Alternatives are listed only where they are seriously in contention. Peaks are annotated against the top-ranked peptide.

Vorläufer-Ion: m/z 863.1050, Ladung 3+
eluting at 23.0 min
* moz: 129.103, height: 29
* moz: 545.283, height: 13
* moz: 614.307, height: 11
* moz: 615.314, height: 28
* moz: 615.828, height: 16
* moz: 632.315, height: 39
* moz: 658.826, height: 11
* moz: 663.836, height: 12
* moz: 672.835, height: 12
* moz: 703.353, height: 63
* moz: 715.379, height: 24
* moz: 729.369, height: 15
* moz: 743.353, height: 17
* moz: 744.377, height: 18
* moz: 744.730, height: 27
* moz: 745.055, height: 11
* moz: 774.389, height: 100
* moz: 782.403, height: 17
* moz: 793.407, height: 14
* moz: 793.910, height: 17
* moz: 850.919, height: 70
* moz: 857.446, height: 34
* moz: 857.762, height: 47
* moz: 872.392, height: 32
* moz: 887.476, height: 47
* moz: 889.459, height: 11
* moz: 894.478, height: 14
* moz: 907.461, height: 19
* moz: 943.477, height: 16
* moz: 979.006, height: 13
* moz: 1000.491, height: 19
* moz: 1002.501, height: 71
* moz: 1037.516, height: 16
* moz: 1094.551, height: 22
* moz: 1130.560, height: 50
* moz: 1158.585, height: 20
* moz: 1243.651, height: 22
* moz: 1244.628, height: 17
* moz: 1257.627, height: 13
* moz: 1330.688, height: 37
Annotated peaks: 545.283 -> y5 | 632.315 -> y6 +S | 703.353 -> y7 +A | 774.389 -> y8 +A | 887.476 -> y9 +I | 1002.501 -> y10 +D | 1130.560 -> y11 +Q | 1243.651 -> y12 +L | 1330.688 -> y13 +S | 715.379 -> y14^2+ +V | 614.307 -> b5 | 743.353 -> b6 +E | 872.392 -> b7 +E | 1000.491 -> b8 +K | 1257.627 -> b11 +TGV | 672.835 -> b12^2+ +S | 729.369 -> b13^2+ +L | 793.407 -> b14^2+ +Q | 850.919 -> b15^2+ +D | 907.461 -> b16^2+ +I | 663.836 -> b12-H2O^2+ | 793.910 -> b14^2+ isotope
Ranking:
#1 AWRAEEEKTGVSLQDIAASQAGNR - 99%
Monoisotopic mass: 2586.2786 Da
Mass error: +5.6 ppm
Matched intensity: 66%
Bonds covered: 14 of 23
Species: Acididesulfobacillus acetoxydans
Precursor neutral mass: 2586.293 Da

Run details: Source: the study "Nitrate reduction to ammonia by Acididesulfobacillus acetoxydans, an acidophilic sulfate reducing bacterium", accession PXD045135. Source species: Acididesulfobacillus acetoxydans. enzyme=trypsin. Acquired on Orbitrap Exploris 480 with HCD.